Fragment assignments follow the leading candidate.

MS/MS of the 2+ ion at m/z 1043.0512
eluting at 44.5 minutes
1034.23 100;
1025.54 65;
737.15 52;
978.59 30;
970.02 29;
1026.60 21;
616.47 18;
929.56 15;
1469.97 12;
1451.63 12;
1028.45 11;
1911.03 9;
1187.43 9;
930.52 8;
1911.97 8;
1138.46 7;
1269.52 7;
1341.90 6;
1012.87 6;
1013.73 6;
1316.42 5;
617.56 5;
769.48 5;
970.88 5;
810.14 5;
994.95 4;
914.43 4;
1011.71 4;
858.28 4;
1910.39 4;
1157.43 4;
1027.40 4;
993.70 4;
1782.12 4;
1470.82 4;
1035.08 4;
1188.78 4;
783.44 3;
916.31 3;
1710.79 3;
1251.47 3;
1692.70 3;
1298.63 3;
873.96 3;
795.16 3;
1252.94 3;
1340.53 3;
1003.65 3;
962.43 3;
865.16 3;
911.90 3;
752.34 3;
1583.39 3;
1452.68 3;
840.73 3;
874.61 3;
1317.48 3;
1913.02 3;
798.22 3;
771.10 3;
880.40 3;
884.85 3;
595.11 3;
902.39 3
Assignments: y5 616.47, y8 929.56, y10 1187.43, y12++ 737.15, y16++ 978.59, b6 769.48, b10 1269.52, b11 1340.53, b12 1469.97, b14 1710.79, b15 1782.12, b16 1911.03, y11-H2O 1298.63, b6-NH3 752.34, b7-H2O 880.40, b9-H2O 1138.46, b12-H2O 1451.63, p-H2O++ 1034.23, y5 isotope 617.56, y8 isotope 930.52, b12 isotope 1470.82, b16 isotope 1911.97
Best match: EQLLEREEEIAELKAER
Match confidence: very high, 99%
Modifications: none
Elemental formula: C88H149N25O33
Calculated monoisotopic mass: 2084.0750 Da
Mass error: +6.2 ppm
Share of listed intensity explained: 55%
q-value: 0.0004
Measured neutral mass: 2084.088 Da
Order not fixed by the main ion series: Q2-E5, L13-K14

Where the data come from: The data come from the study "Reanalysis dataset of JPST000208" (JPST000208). Sampled organism(s): Homo sapiens. Digestion was done with trypsin. MS/MS acquired on LTQ Orbitrap Velos. Low-resolution MS/MS; allow 0.5 m/z on fragment masses.